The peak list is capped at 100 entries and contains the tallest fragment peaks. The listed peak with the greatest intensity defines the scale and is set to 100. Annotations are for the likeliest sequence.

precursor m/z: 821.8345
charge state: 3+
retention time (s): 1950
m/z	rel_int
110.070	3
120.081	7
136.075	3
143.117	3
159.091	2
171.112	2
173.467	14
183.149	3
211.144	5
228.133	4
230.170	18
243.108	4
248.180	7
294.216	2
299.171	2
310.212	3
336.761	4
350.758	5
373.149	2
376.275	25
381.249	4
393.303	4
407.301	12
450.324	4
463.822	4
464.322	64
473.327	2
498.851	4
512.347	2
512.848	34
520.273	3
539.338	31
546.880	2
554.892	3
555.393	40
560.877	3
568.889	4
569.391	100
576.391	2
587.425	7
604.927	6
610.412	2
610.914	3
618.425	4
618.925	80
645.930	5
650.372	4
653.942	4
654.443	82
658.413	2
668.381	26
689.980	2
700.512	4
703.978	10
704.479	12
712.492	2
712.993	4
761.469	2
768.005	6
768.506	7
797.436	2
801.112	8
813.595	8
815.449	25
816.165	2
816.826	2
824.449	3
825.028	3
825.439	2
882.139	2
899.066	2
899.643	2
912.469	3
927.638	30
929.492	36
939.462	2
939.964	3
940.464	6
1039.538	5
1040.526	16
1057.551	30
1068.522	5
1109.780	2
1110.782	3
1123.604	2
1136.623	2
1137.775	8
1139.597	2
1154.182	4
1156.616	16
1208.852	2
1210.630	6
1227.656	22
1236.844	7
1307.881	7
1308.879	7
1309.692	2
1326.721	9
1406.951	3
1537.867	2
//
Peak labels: y1 +K[+229.1629] = 376.28, y2 +Y = 539.34, y3 +E = 668.38, y4 +F = 815.45, y5 +N = 929.49, y6 +Q = 1057.55, y7 +V = 1156.62, y8 +A = 1227.66, y9 +V = 1326.72, b1 +[+229.1629]-K[+229.1629] = 587.43, b1++ = 294.22, b2 +L = 700.51, b2++ = 350.76, b3 +L = 813.60, b3++ = 407.30, b4 +N = 927.64, b4++ = 464.32, b5++ +P = 512.85, b6 +L = 1137.78, b6++ = 569.39, b7 +V = 1236.84, b7++ = 618.93, b8 +A = 1307.88, b8++ = 654.44, b9 +V = 1406.95, b9++ = 703.98, b10++ +Q = 768.01, b11++ +N = 825.03, y3-H2O = 650.37, y4-H2O = 797.44, y5-NH3 = 912.47, y6-H2O = 1039.54, y6-NH3 = 1040.53, y6-H2O++ = 520.27, y7-NH3 = 1139.60, y8-NH3 = 1210.63, y9-NH3 = 1309.69, b6-NH3++ = 560.88, b7-NH3++ = 610.41, b8-NH3++ = 645.93, a4 = 899.64, a6 = 1109.78, a7 = 1208.85, parent-NH3+++ = 816.17, internal VA-CO = 143.12, internal VA = 171.11, internal PL-CO = 183.15, internal PL = 211.14, internal LN = 228.13, internal QN = 243.11, internal AVQ = 299.17, internal PLV = 310.21, internal PLVA = 381.25, immonium F = 120.08, immonium Y = 136.08, tag ion = 230.17, b7-NH3++ isotope = 610.91, b9++ isotope = 704.48, b10++ isotope = 768.51, a6 isotope = 1110.78, b8 isotope = 1308.88
Candidate: [+229.1629]-K[+229.1629]LLNPLVAVQNFEYK[+229.1629], probability 0.99
Modifications: a TMT 6/10/11-plex tag on the N-terminus, a TMT 6/10/11-plex tag on K1 and a TMT 6/10/11-plex tag on K15 | Cleavages seen: 14 of 14 | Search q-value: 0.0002 | Protein's organism: Chaetomium thermophilum | Precursor neutral mass: 2462.482 Da

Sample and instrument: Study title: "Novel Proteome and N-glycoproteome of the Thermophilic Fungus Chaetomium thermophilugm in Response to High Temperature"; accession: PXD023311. The sample originates from Thermochaetoides thermophila. Sample conditions: strain: CGMCC 3.17990; material: mycelium; medium: CCM medium; time: 3 days growth; temperature: 30, 50 and 55 °C mixed in one TMT set; fraction: 15. Digested with trypsin. Acquisition: HCD on Q Exactive Plus.